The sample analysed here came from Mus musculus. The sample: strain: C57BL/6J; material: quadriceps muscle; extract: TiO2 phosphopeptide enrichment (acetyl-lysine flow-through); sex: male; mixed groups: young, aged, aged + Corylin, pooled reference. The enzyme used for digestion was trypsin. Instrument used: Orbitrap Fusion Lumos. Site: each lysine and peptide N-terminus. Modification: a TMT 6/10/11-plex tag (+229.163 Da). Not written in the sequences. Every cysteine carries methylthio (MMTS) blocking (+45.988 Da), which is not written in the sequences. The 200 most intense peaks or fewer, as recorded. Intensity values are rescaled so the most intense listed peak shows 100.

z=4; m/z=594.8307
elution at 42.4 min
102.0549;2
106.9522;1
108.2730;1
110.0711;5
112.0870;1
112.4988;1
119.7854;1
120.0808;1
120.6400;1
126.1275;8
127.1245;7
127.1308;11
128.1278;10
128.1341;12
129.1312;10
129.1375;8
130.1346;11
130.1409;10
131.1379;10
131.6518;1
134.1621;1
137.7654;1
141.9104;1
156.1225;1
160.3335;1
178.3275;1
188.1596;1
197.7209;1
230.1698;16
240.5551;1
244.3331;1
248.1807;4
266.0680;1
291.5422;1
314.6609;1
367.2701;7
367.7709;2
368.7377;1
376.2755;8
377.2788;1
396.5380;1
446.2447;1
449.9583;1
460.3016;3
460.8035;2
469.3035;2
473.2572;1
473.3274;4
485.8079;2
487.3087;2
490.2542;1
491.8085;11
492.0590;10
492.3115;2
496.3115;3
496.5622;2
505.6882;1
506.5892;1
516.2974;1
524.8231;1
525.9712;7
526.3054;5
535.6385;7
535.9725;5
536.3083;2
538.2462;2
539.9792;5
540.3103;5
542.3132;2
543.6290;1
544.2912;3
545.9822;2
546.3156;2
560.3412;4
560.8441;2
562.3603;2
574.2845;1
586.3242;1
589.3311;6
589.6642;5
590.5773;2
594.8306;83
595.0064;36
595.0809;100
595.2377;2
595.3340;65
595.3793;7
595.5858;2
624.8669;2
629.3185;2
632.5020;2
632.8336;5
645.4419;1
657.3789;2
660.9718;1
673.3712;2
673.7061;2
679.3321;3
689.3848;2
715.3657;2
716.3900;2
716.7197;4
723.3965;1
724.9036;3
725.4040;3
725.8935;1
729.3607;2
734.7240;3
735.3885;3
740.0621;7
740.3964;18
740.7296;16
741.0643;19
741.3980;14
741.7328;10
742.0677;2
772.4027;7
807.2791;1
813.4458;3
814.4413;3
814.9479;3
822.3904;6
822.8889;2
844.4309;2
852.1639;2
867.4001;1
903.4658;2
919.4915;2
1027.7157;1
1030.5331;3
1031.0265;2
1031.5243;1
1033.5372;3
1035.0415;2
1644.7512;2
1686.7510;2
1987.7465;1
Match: ENAIDRAEQ[Deamidated]AEADKK (50%); or ENALDRAEQ[Deamidated]AEADKK (50%)
Assignments, taking the likeliest candidate: imm. E 102.0549 | imm. R-NH3 112.0870 | tag reporter 126.1275 | tag reporter 127.1245 | tag reporter 127.1308 | tag reporter 128.1278 | tag reporter 128.1341 | tag reporter 129.1312 | tag reporter 129.1375 | tag reporter 130.1346 | tag reporter 130.1409 | tag reporter 131.1379 | cleaved tag 230.1698 | y2++ 367.2701 | y2++ M+1 367.7709 | y1 376.2755 | y1 M+1 377.2788 | y4++ 460.3016 | y4++ M+1 460.8035 | b2 473.2572 | a3 516.2974 | y5++ 524.8231 | y10+++ 535.6385 | y10+++ M+1 535.9725 | y10+++ M+2 536.3083 | b3 544.2912 | y6++ 560.3412 | y6++ M+1 560.8441 | p-NH3++++ 590.5773 | p++++ 594.8306 | p++++ M+1 595.0809 | p++++ M+2 595.3340 | p++++ M+3 595.5858 | y7++ 624.8669 | b9++ 629.3185 | b4 657.3789 | y14+++ 673.3712 | y14+++ M+1 673.7061 | y8++ 689.3848 | y9-NH3++ 716.3900 | y9++ 724.9036 | y9++ M+1 725.4040 | b11++ 729.3607 | b5 772.4027 | b13++ 822.3904 | b13++ M+1 822.8889